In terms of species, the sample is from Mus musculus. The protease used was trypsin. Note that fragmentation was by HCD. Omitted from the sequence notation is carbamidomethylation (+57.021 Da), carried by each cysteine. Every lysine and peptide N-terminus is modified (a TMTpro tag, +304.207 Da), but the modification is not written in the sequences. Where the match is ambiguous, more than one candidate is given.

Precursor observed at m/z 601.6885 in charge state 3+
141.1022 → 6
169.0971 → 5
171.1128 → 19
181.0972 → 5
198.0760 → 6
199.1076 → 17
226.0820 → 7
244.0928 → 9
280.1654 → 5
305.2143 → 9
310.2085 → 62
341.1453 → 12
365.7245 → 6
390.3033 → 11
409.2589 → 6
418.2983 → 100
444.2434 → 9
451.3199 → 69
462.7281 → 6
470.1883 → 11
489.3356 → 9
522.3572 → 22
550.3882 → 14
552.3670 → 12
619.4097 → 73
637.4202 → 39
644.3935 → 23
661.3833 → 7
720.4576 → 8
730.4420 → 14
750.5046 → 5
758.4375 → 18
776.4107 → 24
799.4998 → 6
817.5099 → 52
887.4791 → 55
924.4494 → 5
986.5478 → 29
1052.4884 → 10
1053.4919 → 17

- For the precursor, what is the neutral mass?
  First m/z − 1.00728, then × 3: 1802.044 Da.

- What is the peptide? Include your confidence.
  IPENEVPTPAK
Reliability: 99%

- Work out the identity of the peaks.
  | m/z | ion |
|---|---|
| 418.2983 | b1 |
| 619.4097 | y3 |
| 451.3199 | y1 |
| 310.2085 | y3^2+ |
| 887.4791 | b5 |
| 817.5099 | y5 |
| 986.5478 | b6 |
| 644.3935 | b3 |
| 522.3572 | y2 |
| 171.1128 | internal PT-CO |
| 758.4375 | b4 |
| 199.1076 | internal PT |
| 730.4420 | a4 |
| 341.1453 | internal PEN |
| 390.3033 | a1 |
| 470.1883 | internal PENE |
| 244.0928 | internal EN |
| 305.2143 | tag ion |
| 720.4576 | y4 |
| 226.0820 | internal EN-H2O |
| 409.2589 | y5^2+ |
| 799.4998 | y5-H2O |
| 141.1022 | internal PA-CO |
| 169.0971 | internal PA |
| 181.0972 | internal PT-H2O |